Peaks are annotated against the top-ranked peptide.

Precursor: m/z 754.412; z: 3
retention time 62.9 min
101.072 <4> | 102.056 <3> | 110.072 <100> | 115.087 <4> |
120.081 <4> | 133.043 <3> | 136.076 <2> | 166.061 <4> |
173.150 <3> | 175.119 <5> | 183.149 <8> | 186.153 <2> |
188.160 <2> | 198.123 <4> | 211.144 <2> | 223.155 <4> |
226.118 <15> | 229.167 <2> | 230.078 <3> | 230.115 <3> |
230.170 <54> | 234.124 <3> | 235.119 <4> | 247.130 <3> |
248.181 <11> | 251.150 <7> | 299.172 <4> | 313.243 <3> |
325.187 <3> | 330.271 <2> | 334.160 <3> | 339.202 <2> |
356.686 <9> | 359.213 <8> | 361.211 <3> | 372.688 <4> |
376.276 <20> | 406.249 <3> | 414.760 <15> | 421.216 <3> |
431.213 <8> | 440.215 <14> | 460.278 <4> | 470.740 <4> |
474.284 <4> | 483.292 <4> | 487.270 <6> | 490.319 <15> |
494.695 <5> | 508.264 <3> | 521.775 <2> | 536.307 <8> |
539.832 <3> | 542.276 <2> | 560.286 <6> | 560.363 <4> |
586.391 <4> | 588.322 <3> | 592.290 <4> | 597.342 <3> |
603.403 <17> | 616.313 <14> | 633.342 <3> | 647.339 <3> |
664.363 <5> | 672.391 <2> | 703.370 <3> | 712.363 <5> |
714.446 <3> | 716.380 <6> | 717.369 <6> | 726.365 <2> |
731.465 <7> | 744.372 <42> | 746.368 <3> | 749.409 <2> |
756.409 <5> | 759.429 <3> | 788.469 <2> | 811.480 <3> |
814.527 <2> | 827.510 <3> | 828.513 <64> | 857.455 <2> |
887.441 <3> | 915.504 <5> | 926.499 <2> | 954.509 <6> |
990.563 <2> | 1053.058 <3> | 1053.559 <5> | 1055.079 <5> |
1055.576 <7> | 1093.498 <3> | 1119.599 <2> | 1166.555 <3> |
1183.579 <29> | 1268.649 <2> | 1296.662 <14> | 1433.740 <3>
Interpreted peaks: 376.28 -> y1 +K[TMT6plex], 490.32 -> y2 +N, 603.40 -> y3 +L, 731.47 -> y4 +Q, 828.51 -> y5 +P, 414.76 -> y5^2, 483.29 -> y6^2 +H, 539.83 -> y7^2 +L, 597.34 -> y8^2 +D, 759.43 -> y11^2 +PIN, 359.21 -> b1 +[TMT6plex]-E, 487.27 -> b2 +Q, 616.31 -> b3 +E, 744.37 -> b4 +Q, 954.51 -> b6 +PI, 1183.58 -> b8 +ND, 1296.66 -> b9 +L, 717.37 -> b10^2 +H, 811.48 -> y5-17, 406.25 -> y5-17^2, 726.37 -> b4-18, 1166.56 -> b8-17, 588.32 -> a3, 716.38 -> a4, 183.15 -> int. PI-28, 198.12 -> int. QP-28, 211.14 -> int. PI, 223.16 -> int. LH-28, 226.12 -> int. QP, 230.08 -> int. ND, 235.12 -> int. HP, 251.15 -> int. LH, 325.19 -> int. PIN, 339.20 -> int. QPI, 440.22 -> int. PIND, 101.07 -> imm. Q, 102.06 -> imm. E, 110.07 -> imm. H, 230.17 -> whole tag
Call: [TMT6plex]-EQEQPINDLHPQLNK[TMT6plex]
Posterior probability: 0.99
PTMs: a TMT 6/10/11-plex tag on the N-terminus and a TMT 6/10/11-plex tag on K15 | Formula: C93[13C]8H163N25[15N]2O31 | Calculated monoisotopic mass: 2260.2217 Da | Bonds covered: 13 of 14 | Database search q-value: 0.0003 | From protein: SPARC (SPARCL1, A0A8P0PH25) | Position in protein: 187-201 | Taxon: Canis lupus | Observed mass: 2260.214 Da | Stretches of unproven order: P5-I6

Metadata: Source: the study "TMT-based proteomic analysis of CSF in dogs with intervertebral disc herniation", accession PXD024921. Sample from Canis lupus familiaris. Conditions of this sample: material: cerebrospinal fluid; multiplexed groups: intervertebral disc herniation and healthy control, with pooled internal standard. The enzyme used for digestion was trypsin. MS used: Q Exactive Plus.